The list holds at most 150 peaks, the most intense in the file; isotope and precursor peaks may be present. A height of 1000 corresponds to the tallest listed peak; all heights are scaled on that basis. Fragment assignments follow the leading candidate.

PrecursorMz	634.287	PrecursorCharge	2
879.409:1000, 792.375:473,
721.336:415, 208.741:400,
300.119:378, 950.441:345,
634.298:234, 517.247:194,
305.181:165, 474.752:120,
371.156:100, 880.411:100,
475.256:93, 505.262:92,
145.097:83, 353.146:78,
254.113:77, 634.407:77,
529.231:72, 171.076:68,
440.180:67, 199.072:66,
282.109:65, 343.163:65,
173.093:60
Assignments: y3 = 305.181 | y5 = 505.262 | y7 = 721.336 | y8 = 792.375 | y9 = 879.409 | y10 = 950.441 | y11-18^2 = 517.247 | b2-18 = 199.072 | b3-18 = 300.119 | b4-18 = 371.156 | b6-18 = 529.231 | int(TA-28) = 145.097 | int(TA) = 173.093 | y9+i = 880.411
Best hit: ESTASASEAESAK
Assignment confidence: 99%
Bonds covered: 6 of 12
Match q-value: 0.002
Protein: ABC transporter substrate-binding protein (RAM_04365, A0A9R0NRM1)
Species: Amycolatopsis mediterranei
Measured neutral mass: 1266.559 Da
Cleavage: one end was not made by the enzyme
Order taken from the database: E1-T3, S7-E8, A9-E10, S11-K13

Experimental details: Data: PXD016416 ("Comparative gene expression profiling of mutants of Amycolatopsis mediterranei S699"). Source species: Amycolatopsis mediterranei S699. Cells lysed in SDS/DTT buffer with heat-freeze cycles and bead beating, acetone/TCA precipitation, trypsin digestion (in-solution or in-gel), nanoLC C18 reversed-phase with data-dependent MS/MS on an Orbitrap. The sample: material: cells. Proteins were cut into peptides with trypsin. Source instrument: Q Exactive.